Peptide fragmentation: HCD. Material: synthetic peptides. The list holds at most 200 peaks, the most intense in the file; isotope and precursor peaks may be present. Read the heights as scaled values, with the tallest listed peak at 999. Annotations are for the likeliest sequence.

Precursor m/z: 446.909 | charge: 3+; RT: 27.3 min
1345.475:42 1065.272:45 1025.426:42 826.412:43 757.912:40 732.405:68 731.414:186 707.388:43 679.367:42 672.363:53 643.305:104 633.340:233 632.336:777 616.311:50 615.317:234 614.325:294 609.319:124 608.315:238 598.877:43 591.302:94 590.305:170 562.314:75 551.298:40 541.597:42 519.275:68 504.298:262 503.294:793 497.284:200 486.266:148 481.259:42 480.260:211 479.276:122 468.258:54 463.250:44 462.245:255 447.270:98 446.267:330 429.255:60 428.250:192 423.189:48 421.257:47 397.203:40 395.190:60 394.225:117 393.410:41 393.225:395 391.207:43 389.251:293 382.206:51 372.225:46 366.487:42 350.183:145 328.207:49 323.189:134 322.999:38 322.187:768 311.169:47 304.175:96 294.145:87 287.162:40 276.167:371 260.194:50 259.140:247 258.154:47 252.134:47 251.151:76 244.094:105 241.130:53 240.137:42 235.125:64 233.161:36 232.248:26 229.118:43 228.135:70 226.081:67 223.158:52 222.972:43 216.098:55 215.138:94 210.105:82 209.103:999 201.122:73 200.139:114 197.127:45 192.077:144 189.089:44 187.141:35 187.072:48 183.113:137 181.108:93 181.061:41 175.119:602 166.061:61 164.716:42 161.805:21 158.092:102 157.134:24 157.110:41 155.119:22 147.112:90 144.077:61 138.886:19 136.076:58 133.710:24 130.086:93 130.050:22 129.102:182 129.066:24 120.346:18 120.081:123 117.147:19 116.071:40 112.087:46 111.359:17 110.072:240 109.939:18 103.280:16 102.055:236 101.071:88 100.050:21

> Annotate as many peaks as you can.
209.103,b(2)
503.294,y(4)
632.336,y(5)
322.187,b(3)
175.119,y(1)
393.225,b(4)
276.167,y(2)
614.325,y(5)-H2O
389.251,y(3)
504.298,y(4) 13C
462.245,b(5)-H2O
259.140,y(2)-NH3
110.072,H immonium
608.315,b(6)
102.055,E immonium
633.340,y(5) 13C
480.260,b(5)
590.305,b(6)-H2O
486.266,y(4)-NH3
323.189,b(3) 13C
609.319,b(6) 13C
394.225,b(4) 13C
200.139,int QV-CO
244.094,int EN
158.092,y(1)-NH3
304.175,b(3)-H2O
215.138,int LT
181.108,a(2)
101.071,Q immonium
210.105,b(2) 13C
251.151,int HL
201.122,int VE-CO
228.135,int QV
226.081,int EN-H2O
216.098,int SQ
258.154,y(2)-H2O
372.225,y(3)-NH3
112.087,R-NH3 immonium
197.127,int LT-H2O
463.250,b(5)-H2O 13C
707.388,b(7)
229.118,int VE
481.259,b(5) 13C
157.110,y(1)-H2O

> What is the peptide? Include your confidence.
AHLASQVENLTR - very strong, 99%

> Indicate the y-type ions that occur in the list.
y1, y2, y3, y4 and y5.